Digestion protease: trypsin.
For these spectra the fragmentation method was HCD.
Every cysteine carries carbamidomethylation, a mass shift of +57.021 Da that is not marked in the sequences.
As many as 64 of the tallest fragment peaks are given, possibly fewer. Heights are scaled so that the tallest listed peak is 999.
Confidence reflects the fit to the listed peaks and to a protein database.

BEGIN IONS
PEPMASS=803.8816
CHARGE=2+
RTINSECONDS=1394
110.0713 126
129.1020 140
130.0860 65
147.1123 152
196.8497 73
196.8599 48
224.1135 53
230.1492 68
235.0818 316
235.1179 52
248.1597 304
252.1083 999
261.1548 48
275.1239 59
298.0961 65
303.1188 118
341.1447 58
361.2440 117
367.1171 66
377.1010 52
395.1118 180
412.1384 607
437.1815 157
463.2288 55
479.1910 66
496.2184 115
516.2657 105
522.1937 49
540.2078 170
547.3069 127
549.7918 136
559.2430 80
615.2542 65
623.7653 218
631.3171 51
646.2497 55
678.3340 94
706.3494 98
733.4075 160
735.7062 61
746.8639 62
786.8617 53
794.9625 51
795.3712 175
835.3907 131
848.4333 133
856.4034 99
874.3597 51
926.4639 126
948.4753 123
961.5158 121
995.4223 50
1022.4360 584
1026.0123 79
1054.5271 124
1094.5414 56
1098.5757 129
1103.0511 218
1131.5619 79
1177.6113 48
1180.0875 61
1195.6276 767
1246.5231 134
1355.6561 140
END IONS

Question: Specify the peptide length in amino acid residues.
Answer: The peptide is 14 residues long.

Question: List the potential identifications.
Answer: NHCPHLDSVGEITK, confident, 99%

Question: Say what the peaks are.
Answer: y1 (147.11), y2 (248.16), y3 (361.24), y5 (547.31), y7 (733.41), y8 (848.43), y9 (961.52), y10 (1098.58), y10^2 (549.79), y11 (1195.63), y12 (1355.66), y12^2 (678.33), y13^2 (746.86), b2 (252.11), b3 (412.14), b5 (646.25), b7 (874.36), b10^2 (559.24), b11 (1246.52), b11^2 (623.77), y1-H2O (129.10), y1-NH3 (130.09), y2-H2O (230.15), y11-H2O (1177.61), b2-NH3 (235.08), b3-NH3 (395.11), b11-NH3^2 (615.25), a2 (224.11), p-NH3^2 (795.37), int PH (235.12), int HC (298.10), int PHLD (463.23), imm. H (110.07)

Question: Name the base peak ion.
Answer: m/z 252.1083 is assigned as b2, that is, the first 2 residues (NH), charge 1+.

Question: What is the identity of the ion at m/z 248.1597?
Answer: m/z 248.1597 is due to y2, that is, the last 2 residues (TK), charge 1+.